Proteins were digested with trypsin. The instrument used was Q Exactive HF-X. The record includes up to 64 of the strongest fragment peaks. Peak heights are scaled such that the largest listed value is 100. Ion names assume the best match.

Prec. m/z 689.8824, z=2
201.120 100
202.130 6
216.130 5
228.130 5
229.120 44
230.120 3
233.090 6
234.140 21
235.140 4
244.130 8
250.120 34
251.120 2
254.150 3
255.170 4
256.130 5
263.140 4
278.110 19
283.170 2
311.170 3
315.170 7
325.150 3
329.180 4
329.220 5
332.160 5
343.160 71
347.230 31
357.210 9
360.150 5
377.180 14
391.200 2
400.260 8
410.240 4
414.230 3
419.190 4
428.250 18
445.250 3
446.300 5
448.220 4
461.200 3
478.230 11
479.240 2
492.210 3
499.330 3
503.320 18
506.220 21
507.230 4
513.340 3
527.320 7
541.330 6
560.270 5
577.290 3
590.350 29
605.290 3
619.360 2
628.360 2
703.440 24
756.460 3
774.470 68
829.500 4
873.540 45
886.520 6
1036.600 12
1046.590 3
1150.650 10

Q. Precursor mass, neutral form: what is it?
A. First m/z − 1.00728, then × 2: 1377.750 Da.

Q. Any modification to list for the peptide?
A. No, there is none to report.

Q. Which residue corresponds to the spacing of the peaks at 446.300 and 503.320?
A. The residue matching the gap of 57.020 is glycine (G), residue mass 57.021.

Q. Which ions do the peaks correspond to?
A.
347.230,y3
446.300,y4
503.320,y5
590.350,y6
703.440,y7
774.470,y8
873.540,y9
1036.600,y10
1150.650,y11
229.120,b2
343.160,b3
506.220,b4
605.290,b5
216.130,y2-H2O
329.220,y3-H2O
756.460,y8-H2O
325.150,b3-H2O
201.120,a2
315.170,a3
478.230,a4
244.130,internal-SGV
263.140,internal-YV
329.180,internal-ALSG
357.210,internal-LSGV
377.180,internal-NYV
391.200,internal-INY
448.220,internal-NYVA

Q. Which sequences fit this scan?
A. DINYVALSGVLSK - 0.99